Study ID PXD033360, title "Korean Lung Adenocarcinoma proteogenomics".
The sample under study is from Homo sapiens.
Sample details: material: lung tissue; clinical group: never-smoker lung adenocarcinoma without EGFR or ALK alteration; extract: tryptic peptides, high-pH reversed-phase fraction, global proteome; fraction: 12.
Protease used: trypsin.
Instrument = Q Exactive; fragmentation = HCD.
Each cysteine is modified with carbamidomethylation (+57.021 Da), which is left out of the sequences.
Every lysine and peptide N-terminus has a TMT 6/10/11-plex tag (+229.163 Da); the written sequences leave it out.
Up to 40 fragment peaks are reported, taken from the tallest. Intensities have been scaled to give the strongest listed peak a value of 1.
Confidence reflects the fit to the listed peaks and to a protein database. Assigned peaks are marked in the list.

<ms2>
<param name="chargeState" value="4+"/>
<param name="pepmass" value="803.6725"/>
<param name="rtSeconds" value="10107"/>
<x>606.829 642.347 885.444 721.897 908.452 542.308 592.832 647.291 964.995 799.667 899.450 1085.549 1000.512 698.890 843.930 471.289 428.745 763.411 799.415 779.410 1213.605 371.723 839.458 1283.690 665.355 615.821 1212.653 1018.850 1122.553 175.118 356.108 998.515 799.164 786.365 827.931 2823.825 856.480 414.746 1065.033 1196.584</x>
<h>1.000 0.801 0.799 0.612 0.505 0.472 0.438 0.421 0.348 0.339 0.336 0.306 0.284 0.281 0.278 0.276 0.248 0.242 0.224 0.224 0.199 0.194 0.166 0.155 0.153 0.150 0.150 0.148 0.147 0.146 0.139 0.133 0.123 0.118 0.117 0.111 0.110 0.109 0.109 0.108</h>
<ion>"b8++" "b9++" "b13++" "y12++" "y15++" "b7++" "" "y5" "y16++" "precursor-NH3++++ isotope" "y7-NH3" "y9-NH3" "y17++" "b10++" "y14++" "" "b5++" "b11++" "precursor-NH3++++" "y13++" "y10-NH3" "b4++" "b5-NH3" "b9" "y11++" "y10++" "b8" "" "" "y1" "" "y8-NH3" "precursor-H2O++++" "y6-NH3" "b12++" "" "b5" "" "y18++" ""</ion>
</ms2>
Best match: NRLENLNEAIEEDIVQSVLRPTNCR [confident, 99%]
Calculated monoisotopic mass: 3210.6618 Da | Explained intensity: 87% | Bonds covered: 13 of 24 | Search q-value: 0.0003 | Protein match: Wings apart-like protein homolog (WAPL, Q7Z5K2) | Taxon: Homo sapiens | Observed mass: 3210.661 Da